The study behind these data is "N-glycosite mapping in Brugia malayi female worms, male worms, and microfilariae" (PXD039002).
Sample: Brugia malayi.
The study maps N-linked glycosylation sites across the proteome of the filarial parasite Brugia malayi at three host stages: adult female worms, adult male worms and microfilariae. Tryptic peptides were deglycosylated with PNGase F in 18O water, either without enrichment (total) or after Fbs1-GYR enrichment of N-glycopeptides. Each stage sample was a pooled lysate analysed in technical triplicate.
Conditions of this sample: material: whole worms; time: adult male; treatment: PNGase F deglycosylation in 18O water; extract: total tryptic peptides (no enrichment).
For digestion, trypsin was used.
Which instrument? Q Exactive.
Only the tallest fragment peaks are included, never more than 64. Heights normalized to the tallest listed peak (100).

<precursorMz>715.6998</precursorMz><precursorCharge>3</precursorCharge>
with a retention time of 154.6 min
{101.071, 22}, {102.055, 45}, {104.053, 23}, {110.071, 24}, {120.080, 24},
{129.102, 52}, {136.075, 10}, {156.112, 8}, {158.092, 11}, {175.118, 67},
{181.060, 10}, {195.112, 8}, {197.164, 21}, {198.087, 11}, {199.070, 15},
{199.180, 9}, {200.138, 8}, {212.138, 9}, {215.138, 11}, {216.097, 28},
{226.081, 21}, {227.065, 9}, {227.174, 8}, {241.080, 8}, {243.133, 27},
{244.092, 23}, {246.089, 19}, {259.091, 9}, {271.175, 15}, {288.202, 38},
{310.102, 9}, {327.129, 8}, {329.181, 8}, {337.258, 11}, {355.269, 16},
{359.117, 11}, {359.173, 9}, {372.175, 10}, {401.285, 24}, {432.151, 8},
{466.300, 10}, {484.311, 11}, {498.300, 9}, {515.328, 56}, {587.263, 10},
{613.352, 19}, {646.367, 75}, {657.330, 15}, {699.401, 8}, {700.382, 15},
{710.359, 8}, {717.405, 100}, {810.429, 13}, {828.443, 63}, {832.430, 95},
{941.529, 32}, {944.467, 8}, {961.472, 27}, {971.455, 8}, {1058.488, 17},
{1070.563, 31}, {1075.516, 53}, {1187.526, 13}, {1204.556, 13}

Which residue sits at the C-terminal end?
Arginine, i.e. R.

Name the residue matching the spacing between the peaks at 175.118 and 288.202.
The gap amounts to 113.084; the matching residue is leucine or isoleucine (L/I) at residue mass 113.084.

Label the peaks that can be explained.
ion	m/z
y1 +R	175.12
y2 +L	288.20
y3 +I	401.29
y4 +N	515.33
y5 +M	646.37
y6 +A	717.41
y7 +D	832.43
y8 +E	961.47
y9 +N	1075.52
y10 +E	1204.56
b3 +KLL	355.27
b4 +E	484.31
b5 +E	613.35
b6 +S	700.38
b7 +Q	828.44
b8 +L	941.53
b9 +E	1070.56
b11++ +NE	657.33
y1-NH3	158.09
y2-NH3	271.18
y4-NH3	498.30
y9-NH3	1058.49
y10-NH3	1187.53
b3-H2O	337.26
b4-H2O	466.30
b7-H2O	810.43
SQ-H2O internal	198.09
LL-CO internal	199.18
LE-CO internal	215.14
SQ internal	216.10
EN-H2O internal	226.08
LL internal	227.17
EE-H2O internal	241.08
LE internal	243.13
EN internal	244.09
MN internal	246.09
EE internal	259.09
SQL internal	329.18
NED internal	359.12
MNI internal	359.17
LEE internal	372.18
DAMN internal	432.15
imm Q	101.07
imm E	102.06
imm M	104.05

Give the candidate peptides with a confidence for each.
- KLLEESQLENEDAMNILR, almost certain, 99%

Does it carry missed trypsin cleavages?
1 missed: after K1.

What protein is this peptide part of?
Paramyosin (Q01202), residues 108 to 125 (shared; other genes: 1).

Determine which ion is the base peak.
m/z 717.405, ion y6, the last 6 residues (AMNILR), charge 1+.

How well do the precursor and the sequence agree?
Theoretical m/z 715.7001; mass error -0.4 ppm.